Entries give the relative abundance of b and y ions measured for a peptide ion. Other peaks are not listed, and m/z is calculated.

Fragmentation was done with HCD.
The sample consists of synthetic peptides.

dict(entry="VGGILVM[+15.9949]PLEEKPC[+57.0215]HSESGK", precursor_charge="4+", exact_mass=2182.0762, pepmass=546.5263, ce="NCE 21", peak_list=[(147.113, 11, "y1"), (157.097, 109, "b2"), (214.119, 53, "b3"), (291.166, 9, "y3"), (327.203, 102, "b4"), (440.287, 118, "b5"), (499.905, 166, "y13 3+"), (507.241, 13, "y5"), (515.243, 13, "y9 2+"), (539.355, 194, "b6"), (548.917, 242, "y14 3+"), (579.764, 32, "y10 2+"), (581.940, 165, "y15 3+"), (619.634, 481, "y16 3+"), (644.285, 157, "y11 2+"), (657.329, 52, "y17 3+"), (676.336, 179, "y18 3+"), (686.391, 59, "b7"), (695.343, 324, "y19 3+"), (700.827, 24, "y12 2+"), (749.354, 999, "y13 2+"), (822.871, 212, "y14 2+"), (872.406, 115, "y15 2+"), (901.383, 17, "y8"), (928.948, 52, "y16 2+")])

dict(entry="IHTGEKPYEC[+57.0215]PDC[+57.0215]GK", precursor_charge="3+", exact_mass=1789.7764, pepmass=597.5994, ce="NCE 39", peak_list=[(147.113, 270, "y1"), (204.134, 266, "y2"), (251.150, 999, "b2"), (352.198, 75, "b3"), (364.165, 716, "y3"), (479.192, 164, "y4"), (538.262, 29, "b5"), (563.221, 55, "y9 2+"), (576.245, 900, "y5"), (627.268, 57, "y10 2+"), (736.275, 316, "y6"), (770.824, 24, "y13 2+"), (865.318, 159, "y7"), (1028.381, 170, "y8"), (1125.434, 426, "y9"), (1253.529, 23, "y10")])

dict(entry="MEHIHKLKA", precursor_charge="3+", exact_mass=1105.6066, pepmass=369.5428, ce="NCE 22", peak_list=[(261.090, 134, "b2"), (324.650, 112, "b5 2+"), (355.240, 148, "y6 2+"), (398.149, 171, "b3"), (423.769, 790, "y7 2+"), (488.290, 999, "y8 2+"), (596.388, 100, "y5"), (648.292, 105, "b5")])

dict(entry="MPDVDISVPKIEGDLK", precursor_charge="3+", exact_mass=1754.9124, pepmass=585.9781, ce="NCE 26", peak_list=[(147.113, 57, "y1"), (229.101, 47, "b2"), (260.197, 382, "y2"), (344.127, 34, "b3"), (432.245, 28, "y4"), (443.196, 32, "b4"), (450.263, 177, "y8 2+"), (499.798, 7, "y9 2+"), (543.314, 39, "y10 2+"), (558.223, 33, "b5"), (561.288, 36, "y5"), (598.323, 6, "b11 2+"), (599.856, 62, "y11 2+"), (657.369, 116, "y12 2+"), (671.307, 30, "b6"), (674.372, 53, "y6"), (706.903, 120, "y13 2+"), (748.869, 186, "b14 2+"), (758.339, 30, "b7"), (764.417, 311, "y14 2+"), (802.467, 17, "y7"), (805.411, 7, "b15 2+"), (812.943, 999, "y15 2+"), (857.407, 35, "b8"), (899.520, 196, "y8"), (998.588, 19, "y9"), (1085.620, 62, "y10"), (1198.704, 9, "y11")])

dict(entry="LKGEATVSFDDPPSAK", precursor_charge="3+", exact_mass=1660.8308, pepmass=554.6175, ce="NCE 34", peak_list=[(147.113, 14, "y1"), (218.150, 16, "y2"), (242.186, 22, "b2"), (250.147, 51, "y5 2+"), (300.671, 5, "b6 2+"), (305.182, 27, "y3"), (350.205, 5, "b7 2+"), (393.721, 15, "b8 2+"), (402.235, 113, "y4"), (428.250, 7, "b4"), (438.709, 12, "y8 2+"), (499.287, 999, "y5"), (600.335, 119, "b6"), (614.314, 83, "y6"), (699.404, 83, "b7"), (729.341, 162, "y7"), (786.436, 58, "b8"), (876.410, 76, "y8"), (963.442, 97, "y9"), (1048.531, 5, "b10")])

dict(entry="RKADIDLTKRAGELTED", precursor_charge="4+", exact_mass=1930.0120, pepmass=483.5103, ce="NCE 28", peak_list=[(134.045, 999, "y1"), (236.137, 39, "b4 2+"), (263.087, 94, "y2"), (292.679, 46, "b5 2+"), (350.193, 175, "b6 2+"), (364.135, 26, "y3"), (399.907, 12, "b10 3+"), (406.735, 170, "b7 2+"), (457.259, 51, "b8 2+"), (471.267, 167, "b4"), (485.607, 236, "b13 3+"), (523.302, 579, "b14 3+"), (556.985, 833, "b15 3+"), (584.352, 35, "b5"), (599.357, 35, "b10 2+"), (599.999, 730, "b16 3+"), (674.341, 17, "y12 2+"), (699.378, 163, "b6"), (727.907, 170, "b13 2+"), (784.449, 173, "b14 2+"), (812.462, 37, "b7"), (834.973, 97, "b15 2+"), (913.510, 12, "b8")])

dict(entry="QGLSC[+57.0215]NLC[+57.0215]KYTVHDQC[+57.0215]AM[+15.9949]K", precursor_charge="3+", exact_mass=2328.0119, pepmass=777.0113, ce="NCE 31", peak_list=[(147.113, 738, "y1"), (186.087, 699, "b2"), (294.148, 284, "y2"), (299.171, 940, "b3"), (365.185, 118, "y3"), (386.203, 125, "b4"), (453.184, 843, "y7 2+"), (502.718, 131, "y8 2+"), (553.242, 245, "y9 2+"), (634.774, 148, "y10 2+"), (653.275, 488, "y5"), (663.302, 85, "b11 2+"), (773.361, 300, "b7"), (778.836, 338, "y12 2+"), (835.378, 289, "y13 2+"), (838.880, 123, "b14 2+"), (892.400, 285, "y14 2+"), (905.360, 999, "y7"), (972.415, 458, "y15 2+"), (1004.429, 373, "y8"), (1015.931, 665, "y16 2+"), (1018.443, 111, "b17 2+"), (1100.984, 141, "y18 2+"), (1105.476, 324, "y9"), (1268.540, 283, "y10")])

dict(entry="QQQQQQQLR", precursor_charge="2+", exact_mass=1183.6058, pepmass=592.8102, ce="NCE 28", peak_list=[(175.119, 302, "y1"), (257.124, 228, "b2"), (288.203, 301, "y2"), (416.262, 233, "y3"), (544.320, 822, "y4"), (672.379, 999, "y5"), (800.437, 340, "y6"), (928.496, 314, "y7")])

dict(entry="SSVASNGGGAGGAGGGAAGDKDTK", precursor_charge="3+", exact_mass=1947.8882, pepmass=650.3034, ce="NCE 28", peak_list=[(147.113, 9, "y1"), (175.071, 105, "b2"), (246.145, 18, "y4 2+"), (248.160, 174, "y2"), (274.140, 237, "b3"), (345.177, 183, "b4"), (363.187, 15, "y3"), (367.688, 9, "y7 2+"), (403.206, 5, "y8 2+"), (431.717, 6, "y9 2+"), (432.209, 35, "b5"), (460.228, 13, "y10 2+"), (488.738, 30, "y11 2+"), (491.282, 36, "y4"), (524.257, 6, "y12 2+"), (546.252, 17, "b6"), (552.768, 22, "y13 2+"), (581.278, 93, "y14 2+"), (603.273, 15, "b7"), (616.797, 41, "y15 2+"), (645.308, 117, "y16 2+"), (663.331, 33, "y6"), (673.818, 182, "y17 2+"), (702.329, 519, "y18 2+"), (717.316, 4, "b9"), (734.368, 25, "y7"), (759.351, 434, "y19 2+"), (793.861, 62, "b21 2+"), (802.867, 954, "y20 2+"), (805.405, 8, "y8"), (838.385, 999, "y21 2+"), (845.375, 4, "b11"), (851.375, 12, "b22 2+"), (862.427, 14, "y9"), (887.919, 140, "y22 2+"), (902.396, 4, "b12"), (919.448, 18, "y10"), (931.435, 7, "y23 2+"), (976.469, 49, "y11"), (1047.506, 11, "y12"), (1104.528, 12, "y13"), (1161.549, 21, "y14"), (1346.630, 5, "y17")])